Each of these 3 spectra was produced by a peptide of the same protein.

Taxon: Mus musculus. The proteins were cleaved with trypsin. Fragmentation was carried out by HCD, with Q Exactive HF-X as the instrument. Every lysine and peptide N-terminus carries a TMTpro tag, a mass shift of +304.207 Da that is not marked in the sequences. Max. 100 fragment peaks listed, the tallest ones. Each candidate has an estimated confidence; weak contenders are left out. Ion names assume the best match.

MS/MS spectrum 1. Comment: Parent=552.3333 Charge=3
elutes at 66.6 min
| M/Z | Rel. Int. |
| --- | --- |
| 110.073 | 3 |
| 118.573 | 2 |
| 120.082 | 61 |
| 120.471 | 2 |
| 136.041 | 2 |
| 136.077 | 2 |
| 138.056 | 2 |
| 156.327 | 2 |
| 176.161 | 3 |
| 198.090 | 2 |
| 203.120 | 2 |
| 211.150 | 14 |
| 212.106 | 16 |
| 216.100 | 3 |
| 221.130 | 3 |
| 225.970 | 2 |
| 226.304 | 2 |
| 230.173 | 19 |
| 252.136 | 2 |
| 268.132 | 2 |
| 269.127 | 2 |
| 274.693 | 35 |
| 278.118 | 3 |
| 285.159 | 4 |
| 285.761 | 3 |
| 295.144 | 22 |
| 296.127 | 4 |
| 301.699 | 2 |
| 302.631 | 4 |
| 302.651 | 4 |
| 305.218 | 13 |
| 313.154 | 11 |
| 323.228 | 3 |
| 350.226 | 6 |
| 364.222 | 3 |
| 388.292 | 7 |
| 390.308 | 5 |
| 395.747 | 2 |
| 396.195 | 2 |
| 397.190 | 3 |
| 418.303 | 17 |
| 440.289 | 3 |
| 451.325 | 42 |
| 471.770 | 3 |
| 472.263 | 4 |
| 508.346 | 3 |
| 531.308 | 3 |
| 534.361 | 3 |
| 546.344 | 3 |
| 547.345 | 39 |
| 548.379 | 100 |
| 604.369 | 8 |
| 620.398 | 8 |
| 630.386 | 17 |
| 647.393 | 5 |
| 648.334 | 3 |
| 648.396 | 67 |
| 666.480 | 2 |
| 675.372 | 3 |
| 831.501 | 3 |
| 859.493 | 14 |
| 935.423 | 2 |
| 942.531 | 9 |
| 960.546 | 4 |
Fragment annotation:
m/z 120.08: imm. F
m/z 198.09: internal NT-H2O
m/z 212.11: internal PN
m/z 216.10: internal NT
m/z 274.69: y(2)++
m/z 295.14: internal TPN-H2O
m/z 305.22: whole tag
m/z 313.15: internal TPN
m/z 390.31: a(1)
m/z 418.30: b(1)
m/z 451.33: y(1)
m/z 547.35: b(2)
m/z 548.38: y(2)
m/z 620.40: a(3)
m/z 630.39: b(3)-H2O
m/z 648.40: b(3)
m/z 831.50: a(5)
m/z 859.49: b(5)
m/z 942.53: b(6)-H2O
m/z 960.55: b(6)
Top hit: LETPNTFPK [99%]

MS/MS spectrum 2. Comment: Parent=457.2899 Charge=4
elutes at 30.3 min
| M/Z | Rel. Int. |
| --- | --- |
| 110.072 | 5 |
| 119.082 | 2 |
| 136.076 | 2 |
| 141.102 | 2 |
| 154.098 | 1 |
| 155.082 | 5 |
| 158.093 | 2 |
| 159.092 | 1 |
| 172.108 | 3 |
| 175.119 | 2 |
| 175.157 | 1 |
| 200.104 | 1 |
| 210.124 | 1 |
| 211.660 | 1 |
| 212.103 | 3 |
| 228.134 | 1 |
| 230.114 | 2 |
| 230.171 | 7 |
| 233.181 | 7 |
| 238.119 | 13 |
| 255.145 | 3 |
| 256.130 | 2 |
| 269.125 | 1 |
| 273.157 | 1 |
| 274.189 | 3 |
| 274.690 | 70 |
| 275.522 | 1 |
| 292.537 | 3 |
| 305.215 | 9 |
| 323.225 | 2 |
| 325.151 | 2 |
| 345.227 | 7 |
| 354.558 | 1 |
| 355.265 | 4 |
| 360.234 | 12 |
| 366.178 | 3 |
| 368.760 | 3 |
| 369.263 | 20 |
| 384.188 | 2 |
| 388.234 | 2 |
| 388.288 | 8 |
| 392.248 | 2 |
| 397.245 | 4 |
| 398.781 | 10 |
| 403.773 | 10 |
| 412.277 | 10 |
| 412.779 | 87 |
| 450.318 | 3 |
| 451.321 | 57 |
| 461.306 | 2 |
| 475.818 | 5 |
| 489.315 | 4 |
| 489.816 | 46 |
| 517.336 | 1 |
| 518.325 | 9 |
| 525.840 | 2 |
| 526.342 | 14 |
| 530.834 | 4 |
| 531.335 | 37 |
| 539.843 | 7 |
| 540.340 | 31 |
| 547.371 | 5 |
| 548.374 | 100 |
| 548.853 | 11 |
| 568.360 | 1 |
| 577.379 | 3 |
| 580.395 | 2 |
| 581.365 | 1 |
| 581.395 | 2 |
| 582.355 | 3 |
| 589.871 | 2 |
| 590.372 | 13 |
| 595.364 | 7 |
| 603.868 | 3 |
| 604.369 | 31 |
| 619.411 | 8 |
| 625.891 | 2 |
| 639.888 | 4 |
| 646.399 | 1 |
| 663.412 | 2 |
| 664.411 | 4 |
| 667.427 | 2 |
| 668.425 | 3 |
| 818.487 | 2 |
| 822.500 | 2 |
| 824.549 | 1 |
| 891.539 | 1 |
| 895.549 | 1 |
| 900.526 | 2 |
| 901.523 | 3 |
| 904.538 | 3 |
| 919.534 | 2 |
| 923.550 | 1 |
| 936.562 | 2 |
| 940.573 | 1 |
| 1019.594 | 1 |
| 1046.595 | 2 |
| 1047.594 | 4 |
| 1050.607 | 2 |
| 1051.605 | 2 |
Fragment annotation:
m/z 155.08: internal PG
m/z 172.11: internal QA-CO
m/z 200.10: internal QA
m/z 212.10: internal TQ-H2O
m/z 230.11: internal TQ
m/z 238.12: internal PGT-H2O
m/z 256.13: internal PGT
m/z 274.69: y(2)++
m/z 305.22: whole tag
m/z 369.26: b(1)++
m/z 384.19: internal PGTQ
m/z 403.77: b(2)-H2O++
m/z 412.78: b(2)++
m/z 451.32: y(1)
m/z 461.31: b(3)++
m/z 489.82: b(4)++
m/z 531.34: b(5)-H2O++
m/z 540.34: b(5)++
m/z 548.37: y(2)
m/z 595.36: b(6)-H2O++
m/z 604.37: b(6)++
m/z 619.41: y(3)
m/z 639.89: b(7)++
m/z 824.55: b(2)
Top hit: KSPGTQAPK [99%]

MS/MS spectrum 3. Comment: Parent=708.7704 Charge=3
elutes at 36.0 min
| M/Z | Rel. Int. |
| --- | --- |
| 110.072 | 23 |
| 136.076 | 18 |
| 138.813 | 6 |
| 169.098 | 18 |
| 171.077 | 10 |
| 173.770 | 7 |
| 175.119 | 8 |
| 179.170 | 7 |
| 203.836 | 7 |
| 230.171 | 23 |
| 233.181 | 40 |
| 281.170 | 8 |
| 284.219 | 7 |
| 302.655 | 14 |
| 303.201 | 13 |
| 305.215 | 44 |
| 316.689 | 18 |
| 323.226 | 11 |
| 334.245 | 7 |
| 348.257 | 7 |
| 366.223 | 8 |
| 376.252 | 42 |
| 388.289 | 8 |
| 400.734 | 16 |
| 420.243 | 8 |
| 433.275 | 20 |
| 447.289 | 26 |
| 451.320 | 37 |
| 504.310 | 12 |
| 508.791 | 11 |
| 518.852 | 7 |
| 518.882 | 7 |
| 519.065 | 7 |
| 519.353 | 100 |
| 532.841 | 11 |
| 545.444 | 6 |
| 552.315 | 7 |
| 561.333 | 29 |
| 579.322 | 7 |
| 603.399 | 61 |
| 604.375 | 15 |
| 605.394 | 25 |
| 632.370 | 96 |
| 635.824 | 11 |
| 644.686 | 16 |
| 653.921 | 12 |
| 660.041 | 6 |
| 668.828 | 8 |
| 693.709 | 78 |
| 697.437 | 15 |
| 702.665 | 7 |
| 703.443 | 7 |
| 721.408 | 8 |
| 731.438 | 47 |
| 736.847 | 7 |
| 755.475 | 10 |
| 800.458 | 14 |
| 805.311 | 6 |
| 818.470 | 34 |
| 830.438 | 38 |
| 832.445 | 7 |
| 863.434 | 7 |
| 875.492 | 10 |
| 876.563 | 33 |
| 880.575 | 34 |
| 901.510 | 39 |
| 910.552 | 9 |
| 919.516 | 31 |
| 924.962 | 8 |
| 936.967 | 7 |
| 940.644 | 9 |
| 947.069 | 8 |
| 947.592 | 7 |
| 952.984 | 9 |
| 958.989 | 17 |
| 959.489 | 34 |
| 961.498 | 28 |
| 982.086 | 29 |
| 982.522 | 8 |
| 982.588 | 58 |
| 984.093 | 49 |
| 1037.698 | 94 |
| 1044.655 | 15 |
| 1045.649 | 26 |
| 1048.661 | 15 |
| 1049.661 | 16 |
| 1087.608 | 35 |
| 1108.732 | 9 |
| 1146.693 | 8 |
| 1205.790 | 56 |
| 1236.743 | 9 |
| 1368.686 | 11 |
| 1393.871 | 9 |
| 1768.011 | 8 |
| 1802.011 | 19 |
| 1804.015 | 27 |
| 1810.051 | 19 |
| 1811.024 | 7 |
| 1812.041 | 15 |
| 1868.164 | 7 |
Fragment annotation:
m/z 305.22: whole tag
m/z 348.26: a(1)
m/z 376.25: b(1)
m/z 447.29: b(2)
m/z 451.32: y(1)
m/z 504.31: b(3)
m/z 519.35: y(4)++
m/z 561.33: b(4)
m/z 603.40: y(6)++
m/z 604.38: a(5)
m/z 632.37: b(5)
m/z 653.92: y(7)++
m/z 697.44: y(8)++
m/z 703.44: a(6)
m/z 731.44: b(6)
m/z 755.48: internal PAPGK
m/z 800.46: b(7)-H2O
m/z 818.47: b(7)
m/z 901.51: b(8)-H2O
m/z 919.52: b(8)
m/z 940.64: y(3)
m/z 1037.70: y(4)
m/z 1087.61: b(10)
m/z 1108.73: y(5)
m/z 1205.79: y(6)
m/z 1393.87: y(8)
Top hit: AAGGAVSTPAPGKK [99%]

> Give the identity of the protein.
Nucleolar and coiled-body phosphoprotein 1 (Nolc1, E9Q5C9).

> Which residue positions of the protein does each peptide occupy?
KSPGTQAPK (311-319), AAGGAVSTPAPGKK (497-510), LETPNTFPK (608-616).

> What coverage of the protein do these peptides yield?
Coverage 5% (32/702 residues).